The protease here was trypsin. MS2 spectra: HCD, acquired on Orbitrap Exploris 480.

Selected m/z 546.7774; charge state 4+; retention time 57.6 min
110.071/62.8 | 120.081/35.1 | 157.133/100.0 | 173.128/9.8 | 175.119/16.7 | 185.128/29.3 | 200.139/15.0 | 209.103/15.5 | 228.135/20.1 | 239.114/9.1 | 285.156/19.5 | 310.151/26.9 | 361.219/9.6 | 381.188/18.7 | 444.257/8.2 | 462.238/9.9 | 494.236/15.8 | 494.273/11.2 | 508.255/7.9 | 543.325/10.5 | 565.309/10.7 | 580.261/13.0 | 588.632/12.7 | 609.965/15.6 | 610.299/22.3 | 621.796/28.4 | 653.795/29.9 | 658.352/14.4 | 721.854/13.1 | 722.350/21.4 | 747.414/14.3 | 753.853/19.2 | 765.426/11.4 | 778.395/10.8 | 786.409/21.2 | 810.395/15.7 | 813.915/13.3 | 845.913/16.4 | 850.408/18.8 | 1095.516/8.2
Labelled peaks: 175.119 is y1 +R, 361.219 is y3 +SV, 508.255 is y4 +M(ox), 722.350 is y6 +DV, 850.408 is y7 +Q, 494.236 is y8 2+ +H, 580.261 is y10 2+ +GD, 653.795 is y11 2+ +F, 753.853 is y13 2+ +SI, 810.395 is y14 2+ +L, 845.913 is y15 2+ +A, 609.965 is y16 3+ +H, 185.128 is b2 +AL, 494.273 is b5 +ATH, 565.309 is b6 +A, 765.426 is b8 +LS, 444.257 is y4-CH4SO, 543.325 is y5-CH4SO, 658.352 is y6-CH4SO, 786.409 is y7-CH4SO, 462.238 is y8-CH4SO 2+, 1095.516 is y10-CH4SO, 621.796 is y11-CH4SO 2+, 721.854 is y13-CH4SO 2+, 778.395 is y14-CH4SO 2+, 813.915 is y15-CH4SO 2+, 747.414 is b8-H2O, 157.133 is a2, 209.103 is int(HA), 239.114 is int(TH), 310.151 is int(ATH), 381.188 is int(ATHA), 110.071 is immonium H, 120.081 is immonium F, 610.299 is y16 3+ iso1
Match: ALATHALSIFGDHQDVM(ox)SVR (almost certain, 99%)
Mods: oxidation on M17 | Formula: C94H150N28O30S | Calculated monoisotopic mass: 2183.0793 Da | Matched intensity: 90% | Cleavages seen: 14 of 19 | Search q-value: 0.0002 | Residues the ladder does not order: A1-L2, A3-T4, G11-D12, D15-V16, S18-V19